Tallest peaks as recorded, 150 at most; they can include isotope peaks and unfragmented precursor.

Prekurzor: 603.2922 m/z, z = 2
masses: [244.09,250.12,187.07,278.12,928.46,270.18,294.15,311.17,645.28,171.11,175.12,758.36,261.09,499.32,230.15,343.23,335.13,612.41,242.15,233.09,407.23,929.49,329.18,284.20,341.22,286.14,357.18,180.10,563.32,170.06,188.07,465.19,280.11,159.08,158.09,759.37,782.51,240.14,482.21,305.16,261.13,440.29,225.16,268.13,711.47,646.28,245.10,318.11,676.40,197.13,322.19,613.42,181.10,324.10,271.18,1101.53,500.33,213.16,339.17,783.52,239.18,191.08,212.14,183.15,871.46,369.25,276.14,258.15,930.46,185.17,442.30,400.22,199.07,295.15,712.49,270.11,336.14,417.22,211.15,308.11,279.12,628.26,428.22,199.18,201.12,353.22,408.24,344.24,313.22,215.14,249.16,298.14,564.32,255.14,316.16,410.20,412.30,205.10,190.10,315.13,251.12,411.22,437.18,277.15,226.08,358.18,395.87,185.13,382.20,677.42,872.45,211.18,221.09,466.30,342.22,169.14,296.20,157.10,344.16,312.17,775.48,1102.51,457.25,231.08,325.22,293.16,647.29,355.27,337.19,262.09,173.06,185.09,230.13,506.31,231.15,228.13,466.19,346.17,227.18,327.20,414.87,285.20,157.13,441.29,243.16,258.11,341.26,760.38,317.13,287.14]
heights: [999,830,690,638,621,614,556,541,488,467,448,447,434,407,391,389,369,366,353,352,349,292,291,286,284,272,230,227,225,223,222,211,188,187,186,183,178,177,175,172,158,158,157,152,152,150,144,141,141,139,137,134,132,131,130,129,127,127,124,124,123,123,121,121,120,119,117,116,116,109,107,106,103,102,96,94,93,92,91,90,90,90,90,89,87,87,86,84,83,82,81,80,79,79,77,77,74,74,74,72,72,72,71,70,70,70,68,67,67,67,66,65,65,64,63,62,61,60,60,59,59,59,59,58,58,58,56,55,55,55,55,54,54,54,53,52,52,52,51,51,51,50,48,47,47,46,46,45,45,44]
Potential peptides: {"NYGLLYC(cam)FR": "99%"}
Modifications: carbamidomethylation on C7
Molecular formula: C56H80N14O14S
Cleavages seen: 7 of 8
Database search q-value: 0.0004
Order not fixed by the main ion series: N1-Y2
Annotation: 175.12 (y1) | 322.19 (y2) | 482.21 (y3) | 645.28 (y4) | 758.36 (y5) | 871.46 (y6) | 928.46 (y7) | 278.12 (b2) | 335.13 (b3) | 158.09 (y1-NH3) | 305.16 (y2-NH3) | 465.19 (y3-NH3) | 628.26 (y4-NH3) | 261.09 (b2-NH3) | 317.13 (b3-H2O) | 318.11 (b3-NH3) | 250.12 (a2) | 284.20 (internal GLL) | 437.18 (internal LYC(cam)) | 251.12 (a2 isotope) | 262.09 (b2-NH3 isotope) | 279.12 (b2 isotope) | 285.20 (internal GLL isotope) | 336.14 (b3 isotope) | 466.19 (y3-NH3 isotope) | 646.28 (y4 isotope) | 759.37 (y5 isotope)
Looks chimeric with: ADGLAVIGVLM(ox)K, charge 2, m/z 601.84; its peaks: 187.07 (b2) | 244.09 (b3) | 407.23 (y3) | 563.32 (y5) | 676.40 (y6)

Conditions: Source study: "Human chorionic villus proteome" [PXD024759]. The sample derives from Homo sapiens. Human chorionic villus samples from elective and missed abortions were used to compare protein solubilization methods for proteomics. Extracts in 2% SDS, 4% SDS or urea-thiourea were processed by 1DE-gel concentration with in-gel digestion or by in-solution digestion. Sample details: material: chorionic villus. Protease used: trypsin. Instrument: Q Exactive.